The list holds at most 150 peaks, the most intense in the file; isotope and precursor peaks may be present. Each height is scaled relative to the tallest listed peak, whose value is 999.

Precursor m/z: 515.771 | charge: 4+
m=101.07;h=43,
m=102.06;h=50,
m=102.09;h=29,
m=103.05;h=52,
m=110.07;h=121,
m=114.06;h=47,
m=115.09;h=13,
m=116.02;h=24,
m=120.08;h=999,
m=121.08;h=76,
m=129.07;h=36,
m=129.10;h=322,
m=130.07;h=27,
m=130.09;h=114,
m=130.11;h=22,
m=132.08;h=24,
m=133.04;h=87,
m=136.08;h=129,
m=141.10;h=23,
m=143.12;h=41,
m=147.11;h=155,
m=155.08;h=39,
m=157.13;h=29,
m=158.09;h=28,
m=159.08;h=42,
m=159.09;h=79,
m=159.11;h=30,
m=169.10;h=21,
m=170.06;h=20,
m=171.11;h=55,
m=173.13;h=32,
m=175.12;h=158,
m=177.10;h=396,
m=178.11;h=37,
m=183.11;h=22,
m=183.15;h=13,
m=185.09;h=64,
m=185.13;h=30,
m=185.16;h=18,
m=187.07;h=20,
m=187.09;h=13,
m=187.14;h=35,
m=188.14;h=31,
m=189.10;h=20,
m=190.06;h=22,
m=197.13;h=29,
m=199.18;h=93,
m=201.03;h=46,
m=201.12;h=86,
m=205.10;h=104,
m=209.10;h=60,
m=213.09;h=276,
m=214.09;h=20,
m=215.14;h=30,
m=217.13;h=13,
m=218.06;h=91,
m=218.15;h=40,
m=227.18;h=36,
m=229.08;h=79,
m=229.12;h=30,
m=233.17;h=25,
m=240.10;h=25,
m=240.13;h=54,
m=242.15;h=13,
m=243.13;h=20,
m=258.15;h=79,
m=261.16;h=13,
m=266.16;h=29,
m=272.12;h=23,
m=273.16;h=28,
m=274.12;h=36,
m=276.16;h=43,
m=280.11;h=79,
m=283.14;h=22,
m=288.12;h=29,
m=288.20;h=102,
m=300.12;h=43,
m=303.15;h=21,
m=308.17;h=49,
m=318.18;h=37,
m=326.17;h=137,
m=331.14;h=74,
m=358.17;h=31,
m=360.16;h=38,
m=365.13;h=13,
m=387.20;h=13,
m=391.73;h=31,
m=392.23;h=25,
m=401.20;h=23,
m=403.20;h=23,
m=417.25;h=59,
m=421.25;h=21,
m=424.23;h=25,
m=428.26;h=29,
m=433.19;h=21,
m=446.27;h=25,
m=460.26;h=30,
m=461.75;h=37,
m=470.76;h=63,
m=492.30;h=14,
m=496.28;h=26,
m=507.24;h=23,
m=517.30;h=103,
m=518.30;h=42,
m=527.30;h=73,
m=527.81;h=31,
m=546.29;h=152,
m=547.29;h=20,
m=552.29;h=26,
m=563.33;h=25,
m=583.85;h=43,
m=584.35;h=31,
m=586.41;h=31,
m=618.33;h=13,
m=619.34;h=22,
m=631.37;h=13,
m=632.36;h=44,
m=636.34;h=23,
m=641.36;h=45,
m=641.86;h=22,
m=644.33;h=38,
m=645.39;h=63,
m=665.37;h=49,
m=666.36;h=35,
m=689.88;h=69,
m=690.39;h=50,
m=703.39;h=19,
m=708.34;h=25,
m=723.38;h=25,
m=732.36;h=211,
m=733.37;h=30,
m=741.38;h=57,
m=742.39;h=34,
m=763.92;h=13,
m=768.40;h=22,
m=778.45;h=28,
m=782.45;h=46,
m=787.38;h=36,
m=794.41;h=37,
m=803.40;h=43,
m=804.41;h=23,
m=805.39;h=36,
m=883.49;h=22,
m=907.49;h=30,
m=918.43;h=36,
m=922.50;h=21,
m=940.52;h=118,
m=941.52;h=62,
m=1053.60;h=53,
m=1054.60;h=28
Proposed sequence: GFLGC(+57.02)FPDIIGTHKGAIEK
Confidence: very strong, 99%
Competing matches: none in contention
Modifications: carbamidomethylation on C5; Formula: C94H146N24O26S; Monoisotopic mass: 2059.0561 Da; Share of listed intensity explained: 48%; From protein: Sorting nexin-9 (SNX9, Q9Y5X1); Position in protein: 498-516; Stretches of unproven order: G1-F2, G4-F6, K14-I17
Identified fragments: 147.11 (y1); 276.16 (y2); 645.39 (y6); 782.45 (y7); 391.73 (y7^2); 883.49 (y8); 940.52 (y9); 470.76 (y9^2); 1053.60 (y10); 527.30 (y10^2); 583.85 (y11^2); 641.36 (y12^2); 689.88 (y13^2); 460.26 (y13^3); 619.34 (y17^3); 205.10 (b2); 318.18 (b3); 708.34 (b13^2); 129.10 (y1-18); 130.09 (y1-17); 258.15 (y2-18); 130.07 (y2-17^2); 922.50 (y9-18); 461.75 (y9-18^2); 632.36 (y12-18^2); 187.09 (b2-18); 177.10 (a2); 242.15 (GAI internal); 326.17 (PDI internal); 331.14 (LGC(+57.02) internal); 360.16 (FPD internal); 365.13 (GC(+57.02)F internal); 424.23 (GTHK internal); 496.28 (PDIIG internal); 102.06 (imm E); 110.07 (imm H); 120.08 (imm F); 133.04 (imm C(cam)); 121.08 (imm F isotope); 130.11 (y1-18 isotope); 178.11 (a2 isotope); 392.23 (y7^2 isotope); 527.81 (y10^2 isotope); 584.35 (y11^2 isotope); 690.39 (y13^2 isotope); 941.52 (y9 isotope); 1054.60 (y10 isotope)

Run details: Derived from Homo sapiens. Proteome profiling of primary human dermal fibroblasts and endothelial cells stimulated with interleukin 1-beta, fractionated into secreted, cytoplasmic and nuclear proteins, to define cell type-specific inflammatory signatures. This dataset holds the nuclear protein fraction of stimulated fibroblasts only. Experimental condition: material: fibroblast cells; treatment: interleukin 1-beta; extract: nuclear protein fraction; method: data-dependent LC-MS/MS, Q Exactive, label-free. The digesting enzyme was trypsin. Fragmentation was carried out by HCD.